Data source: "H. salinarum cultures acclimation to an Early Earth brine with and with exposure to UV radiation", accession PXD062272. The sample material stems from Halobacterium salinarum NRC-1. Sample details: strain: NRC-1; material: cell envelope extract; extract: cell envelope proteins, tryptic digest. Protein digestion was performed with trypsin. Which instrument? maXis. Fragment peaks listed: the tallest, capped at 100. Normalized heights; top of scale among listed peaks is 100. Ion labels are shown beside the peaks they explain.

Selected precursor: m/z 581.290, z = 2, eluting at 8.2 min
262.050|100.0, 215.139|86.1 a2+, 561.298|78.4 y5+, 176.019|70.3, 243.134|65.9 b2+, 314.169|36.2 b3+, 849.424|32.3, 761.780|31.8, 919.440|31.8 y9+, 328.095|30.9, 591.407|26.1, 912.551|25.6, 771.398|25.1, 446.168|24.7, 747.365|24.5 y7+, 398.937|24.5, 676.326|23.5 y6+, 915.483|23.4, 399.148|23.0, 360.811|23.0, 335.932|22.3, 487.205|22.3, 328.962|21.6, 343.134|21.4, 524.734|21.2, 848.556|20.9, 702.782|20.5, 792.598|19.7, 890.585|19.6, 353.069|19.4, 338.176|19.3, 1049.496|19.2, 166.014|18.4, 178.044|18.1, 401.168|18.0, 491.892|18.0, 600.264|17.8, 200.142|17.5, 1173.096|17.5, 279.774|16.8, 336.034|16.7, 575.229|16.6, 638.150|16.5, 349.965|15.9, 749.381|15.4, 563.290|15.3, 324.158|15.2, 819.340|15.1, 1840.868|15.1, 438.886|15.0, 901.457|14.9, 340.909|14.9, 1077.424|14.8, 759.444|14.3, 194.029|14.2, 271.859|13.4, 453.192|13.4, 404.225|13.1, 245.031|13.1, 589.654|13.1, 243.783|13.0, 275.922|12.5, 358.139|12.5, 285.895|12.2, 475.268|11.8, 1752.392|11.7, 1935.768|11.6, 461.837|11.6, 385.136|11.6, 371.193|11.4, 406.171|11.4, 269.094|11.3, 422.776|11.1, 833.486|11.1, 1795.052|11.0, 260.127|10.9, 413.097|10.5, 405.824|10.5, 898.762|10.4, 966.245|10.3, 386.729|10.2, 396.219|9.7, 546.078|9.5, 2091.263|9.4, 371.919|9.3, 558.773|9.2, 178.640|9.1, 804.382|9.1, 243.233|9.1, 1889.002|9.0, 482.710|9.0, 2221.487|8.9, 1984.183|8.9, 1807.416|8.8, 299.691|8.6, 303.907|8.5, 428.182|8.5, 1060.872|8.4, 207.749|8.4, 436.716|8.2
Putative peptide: IEATADSAVER (high)
PTMs: none
Calculated mass: 1160.5673 Da
Share of listed intensity explained: 18%
Backbone bonds with an ion: 5 of 10
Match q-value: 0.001
Protein's organism: Halobacterium salinarum